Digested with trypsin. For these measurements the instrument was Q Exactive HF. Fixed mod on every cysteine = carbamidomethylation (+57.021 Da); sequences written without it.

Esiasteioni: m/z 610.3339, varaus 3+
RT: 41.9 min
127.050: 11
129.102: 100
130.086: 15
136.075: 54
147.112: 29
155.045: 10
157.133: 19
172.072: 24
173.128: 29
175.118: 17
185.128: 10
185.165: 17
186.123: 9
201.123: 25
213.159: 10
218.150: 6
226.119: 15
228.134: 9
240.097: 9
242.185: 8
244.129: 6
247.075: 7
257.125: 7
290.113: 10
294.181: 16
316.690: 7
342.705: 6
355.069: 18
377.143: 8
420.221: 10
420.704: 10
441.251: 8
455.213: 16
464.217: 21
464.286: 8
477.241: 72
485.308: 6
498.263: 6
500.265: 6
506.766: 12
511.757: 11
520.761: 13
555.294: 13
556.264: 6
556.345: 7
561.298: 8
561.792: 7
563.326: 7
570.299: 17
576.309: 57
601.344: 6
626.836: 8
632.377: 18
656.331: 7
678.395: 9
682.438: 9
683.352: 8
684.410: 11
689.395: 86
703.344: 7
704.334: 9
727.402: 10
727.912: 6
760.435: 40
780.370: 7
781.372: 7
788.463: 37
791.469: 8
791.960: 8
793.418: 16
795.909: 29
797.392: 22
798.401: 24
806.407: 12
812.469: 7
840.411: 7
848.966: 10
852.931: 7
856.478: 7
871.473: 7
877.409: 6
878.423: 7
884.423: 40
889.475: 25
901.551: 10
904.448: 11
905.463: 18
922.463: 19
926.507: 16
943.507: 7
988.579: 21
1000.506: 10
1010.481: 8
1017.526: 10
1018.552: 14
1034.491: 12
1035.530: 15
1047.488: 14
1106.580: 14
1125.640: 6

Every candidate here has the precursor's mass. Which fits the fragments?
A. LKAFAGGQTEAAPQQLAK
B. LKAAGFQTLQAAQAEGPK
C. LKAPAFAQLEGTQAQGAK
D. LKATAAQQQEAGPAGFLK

It's D: LKATAAQQQEAGPAGFLK. The counts of b and y ions that match are 6 for A, 4 for B, 3 for C and 15 for D.

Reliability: very strong, 98%
Fragment annotation: 129.102 is y(1)-H2O, 130.086 is y(1)-NH3, 147.112 is y(1), 226.119 is int. AGP, 242.185 is b(2), 244.129 is int. ATA, 316.690 is y(6)^2+, 342.705 is b(7)^2+, 464.286 is y(4), 485.308 is b(5), 500.265 is y(10)-H2O^2+, 556.345 is b(6), 561.792 is b(11)-H2O^2+, 632.377 is y(6), 683.352 is b(14)^2+, 684.410 is b(7), 689.395 is y(7), 703.344 is b(15)-NH3^2+, 760.435 is y(8), 812.469 is b(8), 871.473 is y(9)-H2O, 889.475 is y(9), 1000.506 is y(10)-NH3, 1017.526 is y(10)
Likely interfering peptide: MDKSQIHSIVLVGGSTR, charge 3, m/z 610.00; its peaks: 175.118 is y(1), 247.075 is b(2), 420.221 is y(4), 477.241 is y(5), 576.309 is y(6), 788.463 is y(8), 901.551 is y(9), 988.579 is y(10), 1125.640 is y(11)